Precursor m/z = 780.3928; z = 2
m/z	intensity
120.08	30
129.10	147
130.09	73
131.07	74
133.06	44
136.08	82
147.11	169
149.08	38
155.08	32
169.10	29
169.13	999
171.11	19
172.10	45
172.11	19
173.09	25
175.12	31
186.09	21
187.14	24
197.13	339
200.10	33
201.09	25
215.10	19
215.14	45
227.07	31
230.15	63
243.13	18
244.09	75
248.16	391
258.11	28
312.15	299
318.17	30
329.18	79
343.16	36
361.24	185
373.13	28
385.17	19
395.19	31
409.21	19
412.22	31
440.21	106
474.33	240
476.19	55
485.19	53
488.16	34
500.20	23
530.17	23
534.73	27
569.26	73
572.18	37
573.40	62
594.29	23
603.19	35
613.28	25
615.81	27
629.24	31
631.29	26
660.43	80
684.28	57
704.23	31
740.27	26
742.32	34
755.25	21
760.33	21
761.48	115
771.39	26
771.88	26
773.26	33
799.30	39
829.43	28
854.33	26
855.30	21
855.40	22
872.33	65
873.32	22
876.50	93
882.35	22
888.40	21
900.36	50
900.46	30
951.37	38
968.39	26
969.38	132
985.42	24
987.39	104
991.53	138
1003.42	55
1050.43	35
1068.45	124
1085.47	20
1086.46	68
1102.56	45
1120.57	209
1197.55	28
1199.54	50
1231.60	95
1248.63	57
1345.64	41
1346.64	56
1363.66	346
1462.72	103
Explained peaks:
y1-18 129.10
y1-17 130.09
y1 147.11
a2 169.13
int(LT-28) 187.14
b2 197.13
int(VD) 215.10
int(LT) 215.14
y2-18 230.15
int(DQ) 244.09
y2 248.16
int(QE) 258.11
b3 312.15
int(VDQ) 343.16
y3 361.24
int(DQE) 373.13
a4 412.22
b4 440.21
y4 474.33
int(DQED) 488.16
b5 569.26
y5 573.40
y11-18^2 615.81
y6 660.43
b6 684.28
y7 761.48
precursor-18^2 771.39
precursor-17^2 771.88
b7 799.30
y8 876.50
b8-18 882.35
b8 900.36
b9-18 969.38
b9 987.39
y9 991.53
b10-18 1068.45
b10 1086.46
y10-18 1102.56
y10 1120.57
b11 1199.54
y11-17 1231.60
y11 1248.63
y12-18 1345.64
y12-17 1346.64
y12 1363.66
y13 1462.72
Leading candidate: PVDQEDDTSVLLTK
Probability: 99%
Could also be: none found
Chemical formula: C66H110N16O27 | Explained intensity: 76% | Order taken from the database: none

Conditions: Derived from Marchantia polymorpha. Digestion was done with trypsin. These are HCD spectra acquired on Orbitrap Exploris 480.